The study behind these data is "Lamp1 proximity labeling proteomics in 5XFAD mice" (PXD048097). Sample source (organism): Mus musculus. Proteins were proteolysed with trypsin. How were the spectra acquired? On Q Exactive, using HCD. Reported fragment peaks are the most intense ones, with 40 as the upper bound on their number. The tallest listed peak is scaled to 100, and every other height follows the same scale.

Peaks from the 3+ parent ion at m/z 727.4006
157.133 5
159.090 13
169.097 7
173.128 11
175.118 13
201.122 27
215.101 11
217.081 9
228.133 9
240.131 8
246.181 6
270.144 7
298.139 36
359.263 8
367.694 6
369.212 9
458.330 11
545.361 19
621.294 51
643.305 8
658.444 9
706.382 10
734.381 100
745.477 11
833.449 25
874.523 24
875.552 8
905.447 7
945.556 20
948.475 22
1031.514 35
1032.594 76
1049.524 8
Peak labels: 246.181 [y2 +VK] | 359.263 [y3 +L] | 458.330 [y4 +V] | 545.361 [y5 +S] | 658.444 [y6 +L] | 745.477 [y7 +S] | 874.523 [y8 +E] | 945.556 [y9 +A] | 1032.594 [y10 +S] | 621.294 [b6] | 734.381 [b7 +I] | 367.694 [b7^2] | 833.449 [b8 +V] | 948.475 [b9 +D] | 1049.524 [b10 +T] | 1031.514 [b10-18] | 706.382 [a7] | 173.128 [TV-28 internal] | 201.122 [TV internal] | 215.101 [VD internal] | 217.081 [SE internal]
Sequence: HSEGPLIVDTVSAESLSVLVK
Certainty: 0.99
Next best: none in contention
Formula: C96H162N24O33
Mass error: +2.9 ppm
Share of listed intensity explained: 79%
Organism: Mus musculus
Precursor neutral mass: 2179.180 Da